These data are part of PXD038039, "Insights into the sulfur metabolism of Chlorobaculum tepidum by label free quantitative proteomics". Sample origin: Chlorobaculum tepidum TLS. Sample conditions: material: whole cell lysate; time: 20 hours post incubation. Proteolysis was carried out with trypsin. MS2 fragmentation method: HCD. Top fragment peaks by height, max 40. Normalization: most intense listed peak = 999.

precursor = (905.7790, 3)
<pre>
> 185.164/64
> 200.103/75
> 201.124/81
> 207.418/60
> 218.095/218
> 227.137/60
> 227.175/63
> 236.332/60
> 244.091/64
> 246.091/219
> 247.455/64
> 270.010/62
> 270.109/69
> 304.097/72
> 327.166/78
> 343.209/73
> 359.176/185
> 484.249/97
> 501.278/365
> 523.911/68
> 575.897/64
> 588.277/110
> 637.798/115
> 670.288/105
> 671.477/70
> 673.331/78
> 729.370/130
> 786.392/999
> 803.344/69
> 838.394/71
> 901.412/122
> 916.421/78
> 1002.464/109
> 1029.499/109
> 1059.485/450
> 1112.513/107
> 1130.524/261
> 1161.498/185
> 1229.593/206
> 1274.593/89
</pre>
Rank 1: NMITGAAQMDGAILVVAGTDGPMPQTR
Probability correct: 99%
Not ruled out: -
Modified residues: none | Elemental formula: C113H191N33O38S3 | Precursor mass error: -1.4 ppm | Share of listed intensity explained: 76% | Bonds covered: 13 of 26 | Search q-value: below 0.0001 | Organism: Chlorobaculum tepidum | Observed mass: 2714.315 Da | Order taken from the database: N1-M2, T4-A6, A7-A12, L14-V15, P22-M23, P24-R27
Fragment assignments: {"200.103": "internal AQ", "218.095": "a2", "227.175": "internal IL", "244.091": "internal DGA", "246.091": "b2", "270.109": "internal DGP", "304.097": "internal MDG", "327.166": "internal PQT", "359.176": "b3", "484.249": "y4-17", "501.278": "y4", "588.277": "b6", "729.370": "y6", "786.392": "y7", "901.412": "y8", "1002.464": "y9", "1059.485": "y10", "1112.513": "y11-18", "1130.524": "y11", "1161.498": "b12", "1229.593": "y12", "1274.593": "b13"}